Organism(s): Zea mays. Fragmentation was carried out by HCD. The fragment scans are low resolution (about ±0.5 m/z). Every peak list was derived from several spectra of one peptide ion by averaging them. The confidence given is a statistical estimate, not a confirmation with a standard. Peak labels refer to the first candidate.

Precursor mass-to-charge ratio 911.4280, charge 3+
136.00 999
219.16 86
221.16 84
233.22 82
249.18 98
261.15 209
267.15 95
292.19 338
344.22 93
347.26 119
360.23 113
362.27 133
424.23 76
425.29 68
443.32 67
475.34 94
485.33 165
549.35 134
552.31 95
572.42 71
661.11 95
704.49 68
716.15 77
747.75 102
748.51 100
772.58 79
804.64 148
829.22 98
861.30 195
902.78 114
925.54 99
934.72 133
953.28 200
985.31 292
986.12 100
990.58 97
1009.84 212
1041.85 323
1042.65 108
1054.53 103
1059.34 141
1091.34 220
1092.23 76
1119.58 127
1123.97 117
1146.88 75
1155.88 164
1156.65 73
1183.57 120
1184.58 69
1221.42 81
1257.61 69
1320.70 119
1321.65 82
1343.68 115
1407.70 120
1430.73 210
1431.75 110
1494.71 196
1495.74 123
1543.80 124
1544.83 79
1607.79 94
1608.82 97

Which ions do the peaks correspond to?
549.35: y4 | 925.54: y7 +NFD | 1054.53: y8 +E | 1183.57: y9 +E | 1320.70: y10 +H | 661.11: y10^2 | 1407.70: y11 +S | 704.49: y11^2 | 1494.71: y12 +S | 747.75: y12^2 | 1607.79: y13 +L | 804.64: y13^2 | 861.30: y14^2 +I | 934.72: y15^2 +F | 985.31: y16^2 +T | 1041.85: y17^2 +L | 1091.34: y18^2 +V | 1155.88: y19^2 +E | 1221.42: y20^2 +M | 292.19: b3 +AGY | 552.31: b5 +ME | 136.00: immonium Y | 1184.58: y9 iso1 | 1321.65: y10 iso1 | 1495.74: y12 iso1 | 1608.82: y13 iso1

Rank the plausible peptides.
AGYMEVLTFILSSHEENFDM(+15.99)LNR (near certain)

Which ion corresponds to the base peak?
You are looking at immonium Y at m/z 136.00, which corresponds to the immonium ion of tyrosine.

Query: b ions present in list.
b3 and b5.

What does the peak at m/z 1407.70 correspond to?
That's y11 at m/z 1407.70, in other words the last 11 residues (SHEENFDMLNR), charge 1+.